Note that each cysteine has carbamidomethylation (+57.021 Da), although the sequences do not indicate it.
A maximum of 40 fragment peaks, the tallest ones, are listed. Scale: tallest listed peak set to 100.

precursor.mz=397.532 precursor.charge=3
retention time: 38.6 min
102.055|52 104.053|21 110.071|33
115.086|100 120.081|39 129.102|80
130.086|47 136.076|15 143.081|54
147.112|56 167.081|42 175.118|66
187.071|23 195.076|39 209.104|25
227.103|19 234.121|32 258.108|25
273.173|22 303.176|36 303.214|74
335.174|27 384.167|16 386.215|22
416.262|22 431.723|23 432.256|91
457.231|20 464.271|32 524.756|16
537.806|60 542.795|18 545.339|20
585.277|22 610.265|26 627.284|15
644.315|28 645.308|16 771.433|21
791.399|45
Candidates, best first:
#1 AAADAPDRFEK [good, 90%]
Modified residues: none
Theoretical neutral mass: 1189.5728 Da
Share of listed intensity explained: 37%
Bond coverage: 4 of 10
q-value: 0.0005
Observed mass: 1189.574 Da
Order not shown by the fragments: A3-D4, P6-E10
Peak assignments: 147.112: y1, 791.399: y6, 431.723: y7²⁺, 524.756: y9²⁺, 143.081: b2, 129.102: y1-H2O, 130.086: y1-NH3, 115.086: a2, 258.108: AAD internal, 102.055: imm(E), 120.081: imm(F)

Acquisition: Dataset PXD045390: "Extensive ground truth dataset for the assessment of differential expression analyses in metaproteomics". Protein digestion was performed with trypsin. Instrument and fragmentation method: Orbitrap Exploris 480, HCD.